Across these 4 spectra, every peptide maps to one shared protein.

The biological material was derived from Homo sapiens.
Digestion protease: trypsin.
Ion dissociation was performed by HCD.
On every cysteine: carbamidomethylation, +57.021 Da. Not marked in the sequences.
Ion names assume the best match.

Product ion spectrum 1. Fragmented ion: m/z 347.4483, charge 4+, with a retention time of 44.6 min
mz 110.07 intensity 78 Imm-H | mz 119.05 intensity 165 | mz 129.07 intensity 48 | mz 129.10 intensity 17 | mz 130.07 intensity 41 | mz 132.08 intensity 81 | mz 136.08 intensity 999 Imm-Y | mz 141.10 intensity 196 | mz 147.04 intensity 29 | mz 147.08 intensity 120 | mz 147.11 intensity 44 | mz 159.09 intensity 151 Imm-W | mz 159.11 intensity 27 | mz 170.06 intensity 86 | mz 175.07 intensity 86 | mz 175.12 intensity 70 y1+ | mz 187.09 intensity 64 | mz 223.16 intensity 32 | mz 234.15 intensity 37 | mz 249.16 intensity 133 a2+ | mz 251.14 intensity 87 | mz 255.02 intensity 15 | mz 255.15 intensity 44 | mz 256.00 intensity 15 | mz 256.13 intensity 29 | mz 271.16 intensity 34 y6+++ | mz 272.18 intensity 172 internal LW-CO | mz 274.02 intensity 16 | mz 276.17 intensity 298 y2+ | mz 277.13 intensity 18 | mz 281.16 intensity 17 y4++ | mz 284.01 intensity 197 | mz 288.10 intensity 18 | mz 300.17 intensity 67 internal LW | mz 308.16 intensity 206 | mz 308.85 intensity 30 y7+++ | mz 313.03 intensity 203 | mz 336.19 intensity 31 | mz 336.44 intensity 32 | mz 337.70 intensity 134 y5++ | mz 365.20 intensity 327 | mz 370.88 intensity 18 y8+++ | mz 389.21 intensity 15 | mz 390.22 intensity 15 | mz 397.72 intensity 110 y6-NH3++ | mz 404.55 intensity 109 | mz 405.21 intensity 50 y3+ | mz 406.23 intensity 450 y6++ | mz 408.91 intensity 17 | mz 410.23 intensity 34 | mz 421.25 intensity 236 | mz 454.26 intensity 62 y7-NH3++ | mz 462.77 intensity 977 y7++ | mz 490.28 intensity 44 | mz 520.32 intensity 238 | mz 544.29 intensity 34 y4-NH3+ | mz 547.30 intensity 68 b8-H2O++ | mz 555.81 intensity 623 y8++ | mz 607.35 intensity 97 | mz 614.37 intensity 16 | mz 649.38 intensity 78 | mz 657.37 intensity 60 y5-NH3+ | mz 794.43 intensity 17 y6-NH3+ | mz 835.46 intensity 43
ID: YLWLHLRETR, almost certain

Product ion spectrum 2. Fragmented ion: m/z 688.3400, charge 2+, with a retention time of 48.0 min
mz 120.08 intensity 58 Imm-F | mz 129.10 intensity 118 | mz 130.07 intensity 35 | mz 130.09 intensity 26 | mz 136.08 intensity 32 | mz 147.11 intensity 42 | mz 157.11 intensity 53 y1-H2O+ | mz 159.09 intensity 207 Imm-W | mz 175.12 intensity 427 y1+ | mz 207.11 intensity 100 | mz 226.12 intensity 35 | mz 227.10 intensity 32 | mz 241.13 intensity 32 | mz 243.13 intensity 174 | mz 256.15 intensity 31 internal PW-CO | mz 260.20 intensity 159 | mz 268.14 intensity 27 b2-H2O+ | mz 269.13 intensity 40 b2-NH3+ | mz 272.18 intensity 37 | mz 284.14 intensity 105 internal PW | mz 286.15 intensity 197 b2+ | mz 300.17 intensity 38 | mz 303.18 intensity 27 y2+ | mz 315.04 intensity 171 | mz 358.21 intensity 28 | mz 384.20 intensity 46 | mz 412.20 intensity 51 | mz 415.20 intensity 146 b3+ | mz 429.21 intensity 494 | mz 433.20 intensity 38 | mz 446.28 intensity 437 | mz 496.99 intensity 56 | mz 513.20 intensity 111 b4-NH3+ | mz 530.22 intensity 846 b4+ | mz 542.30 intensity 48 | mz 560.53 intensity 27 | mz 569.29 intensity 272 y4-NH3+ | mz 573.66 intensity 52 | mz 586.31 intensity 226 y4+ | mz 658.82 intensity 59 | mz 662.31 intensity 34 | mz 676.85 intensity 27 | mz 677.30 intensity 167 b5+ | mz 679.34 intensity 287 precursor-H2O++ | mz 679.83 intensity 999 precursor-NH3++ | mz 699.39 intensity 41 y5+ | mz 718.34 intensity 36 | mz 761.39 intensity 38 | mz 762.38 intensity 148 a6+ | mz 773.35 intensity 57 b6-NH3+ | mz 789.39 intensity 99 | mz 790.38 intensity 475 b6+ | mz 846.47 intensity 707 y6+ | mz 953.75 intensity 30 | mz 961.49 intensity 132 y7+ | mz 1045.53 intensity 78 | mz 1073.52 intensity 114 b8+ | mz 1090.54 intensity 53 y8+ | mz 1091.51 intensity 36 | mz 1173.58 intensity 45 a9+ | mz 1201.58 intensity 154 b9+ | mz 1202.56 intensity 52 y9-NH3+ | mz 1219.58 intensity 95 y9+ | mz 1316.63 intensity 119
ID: REEN[Deamidated]FLPWQR, highly likely

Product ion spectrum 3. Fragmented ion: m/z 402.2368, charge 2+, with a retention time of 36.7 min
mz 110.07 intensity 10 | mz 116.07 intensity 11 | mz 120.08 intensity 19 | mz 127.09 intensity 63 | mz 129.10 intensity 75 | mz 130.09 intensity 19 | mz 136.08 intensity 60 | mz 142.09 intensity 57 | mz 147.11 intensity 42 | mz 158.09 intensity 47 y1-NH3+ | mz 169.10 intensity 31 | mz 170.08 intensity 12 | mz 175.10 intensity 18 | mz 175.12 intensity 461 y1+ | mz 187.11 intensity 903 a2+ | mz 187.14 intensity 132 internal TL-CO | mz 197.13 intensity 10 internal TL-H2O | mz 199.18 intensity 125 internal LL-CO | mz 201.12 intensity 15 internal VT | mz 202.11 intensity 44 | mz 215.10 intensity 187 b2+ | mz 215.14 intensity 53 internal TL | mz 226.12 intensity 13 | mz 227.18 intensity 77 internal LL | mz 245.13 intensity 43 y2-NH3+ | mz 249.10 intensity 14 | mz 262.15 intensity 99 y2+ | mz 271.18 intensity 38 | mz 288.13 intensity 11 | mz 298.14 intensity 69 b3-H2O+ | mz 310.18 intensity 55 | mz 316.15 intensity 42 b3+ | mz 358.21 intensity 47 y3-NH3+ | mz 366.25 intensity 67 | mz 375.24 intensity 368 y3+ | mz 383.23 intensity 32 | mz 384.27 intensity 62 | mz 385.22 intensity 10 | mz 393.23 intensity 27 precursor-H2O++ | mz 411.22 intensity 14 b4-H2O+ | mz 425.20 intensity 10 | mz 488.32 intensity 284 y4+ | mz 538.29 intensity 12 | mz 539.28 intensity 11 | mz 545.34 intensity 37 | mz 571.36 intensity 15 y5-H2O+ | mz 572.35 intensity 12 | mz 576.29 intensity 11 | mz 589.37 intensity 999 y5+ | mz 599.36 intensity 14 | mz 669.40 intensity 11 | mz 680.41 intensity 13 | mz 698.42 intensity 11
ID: N[Deamidated]VTLLSR, almost certain

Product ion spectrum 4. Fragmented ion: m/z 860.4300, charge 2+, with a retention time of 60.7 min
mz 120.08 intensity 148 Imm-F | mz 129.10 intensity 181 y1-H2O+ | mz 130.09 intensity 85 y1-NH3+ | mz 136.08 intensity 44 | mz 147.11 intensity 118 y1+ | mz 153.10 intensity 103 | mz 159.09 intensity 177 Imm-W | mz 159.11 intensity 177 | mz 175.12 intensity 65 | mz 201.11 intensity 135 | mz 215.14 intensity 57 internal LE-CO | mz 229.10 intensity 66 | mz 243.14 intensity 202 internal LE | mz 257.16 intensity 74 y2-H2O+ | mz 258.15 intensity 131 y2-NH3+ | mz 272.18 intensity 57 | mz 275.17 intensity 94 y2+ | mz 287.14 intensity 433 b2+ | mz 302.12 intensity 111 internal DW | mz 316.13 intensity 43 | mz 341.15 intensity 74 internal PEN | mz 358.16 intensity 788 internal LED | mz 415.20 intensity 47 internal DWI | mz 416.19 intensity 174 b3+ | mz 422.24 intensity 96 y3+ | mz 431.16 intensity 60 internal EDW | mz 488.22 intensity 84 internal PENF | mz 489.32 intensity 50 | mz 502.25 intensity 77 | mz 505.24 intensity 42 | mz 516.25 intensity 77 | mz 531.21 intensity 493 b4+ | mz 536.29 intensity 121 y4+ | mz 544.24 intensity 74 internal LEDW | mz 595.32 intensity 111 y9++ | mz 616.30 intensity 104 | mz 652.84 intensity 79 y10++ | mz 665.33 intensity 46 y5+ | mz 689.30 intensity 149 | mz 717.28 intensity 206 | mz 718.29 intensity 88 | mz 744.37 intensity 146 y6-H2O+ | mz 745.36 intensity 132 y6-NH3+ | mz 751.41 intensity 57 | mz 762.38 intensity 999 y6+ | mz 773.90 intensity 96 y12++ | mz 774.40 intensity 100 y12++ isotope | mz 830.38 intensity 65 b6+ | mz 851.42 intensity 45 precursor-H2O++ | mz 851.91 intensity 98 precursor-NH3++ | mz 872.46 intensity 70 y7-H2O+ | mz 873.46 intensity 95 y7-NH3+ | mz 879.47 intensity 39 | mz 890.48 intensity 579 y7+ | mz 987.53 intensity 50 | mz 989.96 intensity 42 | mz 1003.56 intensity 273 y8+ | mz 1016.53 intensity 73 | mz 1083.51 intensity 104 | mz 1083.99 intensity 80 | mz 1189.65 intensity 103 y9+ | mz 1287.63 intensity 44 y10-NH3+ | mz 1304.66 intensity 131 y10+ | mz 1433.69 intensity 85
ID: [Acetyl]-MLEDWIKPENFQK, almost certain

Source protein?
Glutamyl aminopeptidase (ENPEP, Q07075).

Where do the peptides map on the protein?
YLWLHLRETR (131-140), MLEDWIKPENFQK (488-500), REENFLPWQR (685-694), NVTLLSR (828-834).

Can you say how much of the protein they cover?
4% of the protein: 40 of 957 residues.